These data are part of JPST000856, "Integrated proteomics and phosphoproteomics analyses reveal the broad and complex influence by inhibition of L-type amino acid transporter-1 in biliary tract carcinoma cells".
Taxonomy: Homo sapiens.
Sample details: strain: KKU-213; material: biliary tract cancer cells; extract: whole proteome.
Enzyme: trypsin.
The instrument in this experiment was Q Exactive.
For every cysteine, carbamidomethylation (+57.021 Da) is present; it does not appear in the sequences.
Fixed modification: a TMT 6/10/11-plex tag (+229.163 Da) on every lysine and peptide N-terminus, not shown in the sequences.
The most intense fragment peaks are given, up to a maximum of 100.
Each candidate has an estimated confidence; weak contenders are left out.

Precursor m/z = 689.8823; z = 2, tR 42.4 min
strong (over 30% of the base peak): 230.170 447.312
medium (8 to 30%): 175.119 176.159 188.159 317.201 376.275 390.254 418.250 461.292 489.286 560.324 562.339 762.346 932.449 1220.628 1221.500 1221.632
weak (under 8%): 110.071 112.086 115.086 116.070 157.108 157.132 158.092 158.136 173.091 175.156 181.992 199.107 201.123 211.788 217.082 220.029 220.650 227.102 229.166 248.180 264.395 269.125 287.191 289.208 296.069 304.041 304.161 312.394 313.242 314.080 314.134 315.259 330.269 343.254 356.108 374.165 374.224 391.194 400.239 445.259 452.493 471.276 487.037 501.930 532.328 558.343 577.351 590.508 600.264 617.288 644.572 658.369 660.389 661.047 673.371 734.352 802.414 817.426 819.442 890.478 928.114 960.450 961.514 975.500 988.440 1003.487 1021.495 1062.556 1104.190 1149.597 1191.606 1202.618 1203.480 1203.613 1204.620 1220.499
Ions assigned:
376.28	y1+
447.31	y2+
562.34	y3+
819.44	y5+
890.48	y6+
961.51	y7+
1062.56	y8+
317.20	b1+
418.25	b2+
489.29	b3+
560.32	b4+
817.43	b6+
932.45	b7+
1003.49	b8+
673.37	y4-H2O+
802.41	y5-NH3+
400.24	b2-H2O+
471.28	b3-H2O+
289.21	a1+
390.25	a2+
461.29	a3+
532.33	a4+
975.50	a8+
230.17	tag ion
Top hit: STAAQEDAK - 0.99
Modifications: only the fixed ones
Theoretical neutral mass: 1377.7506 Da
Precursor error: -0.4 ppm
Share of listed intensity explained: 55%
Bond coverage: 7 of 8
From protein: Zinc finger protein 185 (ZNF185, O15231)
Position in protein: 390-398
Organism: Homo sapiens
Neutral mass: 1377.750 Da